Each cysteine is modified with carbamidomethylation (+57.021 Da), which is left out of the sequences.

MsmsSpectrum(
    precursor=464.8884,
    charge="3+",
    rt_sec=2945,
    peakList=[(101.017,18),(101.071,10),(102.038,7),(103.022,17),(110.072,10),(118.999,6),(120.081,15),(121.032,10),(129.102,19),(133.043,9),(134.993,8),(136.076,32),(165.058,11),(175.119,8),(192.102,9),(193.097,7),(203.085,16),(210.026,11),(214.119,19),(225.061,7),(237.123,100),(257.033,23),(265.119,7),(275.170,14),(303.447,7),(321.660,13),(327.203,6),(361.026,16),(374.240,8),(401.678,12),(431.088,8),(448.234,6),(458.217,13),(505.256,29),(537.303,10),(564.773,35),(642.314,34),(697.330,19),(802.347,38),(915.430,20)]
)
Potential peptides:
- TYGGVLCHGCLR [99%]
Modifications: only the fixed ones; Precursor error: -0.3 ppm; Protein's organism: Drosophila virilis; Residues the ladder does not order: T1-Y2, G3-V5, C10-L11
Labelled peaks:
| m/z | ion |
|---|---|
| 110.07 | immonium H |
| 133.04 | immonium C(cam) |
| 136.08 | immonium Y |
| 175.12 | y1 |
| 214.12 | int GGV |
| 237.12 | a2 |
| 265.12 | b2 |
| 321.66 | y5 2+ |
| 327.20 | int GGVL |
| 401.68 | y6 2+ |
| 448.23 | y3 |
| 458.22 | y7 2+ |
| 505.26 | y4 |
| 564.77 | y10 2+ |
| 642.31 | y5 |
| 802.35 | y6 |
| 915.43 | y7 |

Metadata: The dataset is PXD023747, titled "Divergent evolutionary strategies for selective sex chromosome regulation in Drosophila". The biological material was derived from Drosophila virilis. Experimental condition: treatment: FLAG pull-down of MSL2vir-FLAG; extract: anti-FLAG affinity purification, on-bead tryptic digest. Cleaved with trypsin. Spectra were acquired by HCD fragmentation; the instrument was Q Exactive HF.